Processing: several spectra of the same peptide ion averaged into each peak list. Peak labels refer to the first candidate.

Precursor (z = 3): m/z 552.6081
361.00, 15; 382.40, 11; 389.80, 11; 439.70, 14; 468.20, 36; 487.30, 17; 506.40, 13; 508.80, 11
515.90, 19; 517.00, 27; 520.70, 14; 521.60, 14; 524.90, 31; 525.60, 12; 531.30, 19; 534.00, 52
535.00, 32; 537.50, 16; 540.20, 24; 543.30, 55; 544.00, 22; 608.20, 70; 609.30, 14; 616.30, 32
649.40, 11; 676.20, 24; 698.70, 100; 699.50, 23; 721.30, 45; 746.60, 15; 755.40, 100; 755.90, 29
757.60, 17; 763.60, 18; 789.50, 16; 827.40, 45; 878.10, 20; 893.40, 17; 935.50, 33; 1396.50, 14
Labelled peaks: 755.40 is b14++ | 698.70 is b13++ | 608.20 is b6 | 721.30 is b7 | 468.20 is y8++ | 935.50 is y8 | 616.30 is y5 | 524.90 is y9++ | 515.90 is y9-H2O++ | 763.60 is y6 | 757.60 is y13++ | 893.40 is b9 | 487.30 is y4 | 746.60 is b14-H2O++ | 361.00 is b7++ | 1396.50 is b13 | 520.70 is b10++ | 439.70 is y7++ | 609.30 is b6 M+1 | 382.40 is y6++ | 649.40 is b12++ | 389.80 is b8++
Putative peptide: AAC(+57.02)YAAIGDFEQVIK 99%
Mods: carbamidomethylation on C3
Monoisotopic mass: 1654.8025 Da
Cleavages seen: 10 of 14
Residues the ladder does not order: C3-A6

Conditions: The sample was obtained from Schizosaccharomyces pombe. Fragmentation | CID. Fragments were measured at unit resolution, so match them within 0.5 m/z.